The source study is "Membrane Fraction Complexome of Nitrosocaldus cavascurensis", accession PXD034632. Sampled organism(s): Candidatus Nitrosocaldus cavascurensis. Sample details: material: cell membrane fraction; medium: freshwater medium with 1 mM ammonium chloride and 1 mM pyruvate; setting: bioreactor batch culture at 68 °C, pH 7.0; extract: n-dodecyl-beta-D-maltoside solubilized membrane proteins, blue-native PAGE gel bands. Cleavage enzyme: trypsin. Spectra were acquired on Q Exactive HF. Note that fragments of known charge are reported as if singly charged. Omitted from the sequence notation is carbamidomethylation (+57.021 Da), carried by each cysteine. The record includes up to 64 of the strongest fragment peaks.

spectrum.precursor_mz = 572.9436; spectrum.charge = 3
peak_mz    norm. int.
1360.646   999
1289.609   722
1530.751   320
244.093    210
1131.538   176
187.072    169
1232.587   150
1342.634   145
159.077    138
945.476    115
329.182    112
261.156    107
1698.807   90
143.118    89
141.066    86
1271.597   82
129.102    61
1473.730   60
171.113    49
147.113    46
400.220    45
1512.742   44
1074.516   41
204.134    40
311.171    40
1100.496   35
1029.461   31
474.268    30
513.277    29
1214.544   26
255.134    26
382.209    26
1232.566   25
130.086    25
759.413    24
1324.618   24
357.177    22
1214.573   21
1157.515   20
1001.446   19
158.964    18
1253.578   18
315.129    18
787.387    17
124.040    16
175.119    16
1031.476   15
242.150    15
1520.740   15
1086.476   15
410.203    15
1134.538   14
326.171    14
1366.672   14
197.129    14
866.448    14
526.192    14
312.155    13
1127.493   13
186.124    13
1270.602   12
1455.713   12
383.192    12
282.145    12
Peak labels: 147.113 y(1) | 204.134 y(2) | 261.156 y(3) | 474.268 y(6) | 759.413 y(8) | 945.476 y(10) | 1074.516 y(11) | 1131.538 y(12) | 1232.587 y(13) | 1289.609 y(14) | 1360.646 y(15) | 1473.730 y(16) | 1530.751 y(17) | 187.072 b(2) | 244.093 b(3) | 357.177 b(4) | 129.102 y(1)-H2O | 130.086 y(1)-NH3 | 186.124 y(2)-H2O | 400.220 y(5)-NH3 | 1214.573 y(13)-H2O | 1271.597 y(14)-H2O | 1342.634 y(15)-H2O | 1455.713 y(16)-H2O | 1512.742 y(17)-H2O | 410.203 b(5)-H2O | 159.077 a(2) | 329.182 a(4) | 143.118 internal GL-CO | 171.113 internal GL | 242.150 internal GLA
Proposed peptides:
- GEGLAGTGEGEREGGVGGK - 99%
Mods: none
Formula: C68H113N23O29
Calculated mass: 1715.8075 Da
Error: +0.9 ppm
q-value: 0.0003
Measured neutral mass: 1715.809 Da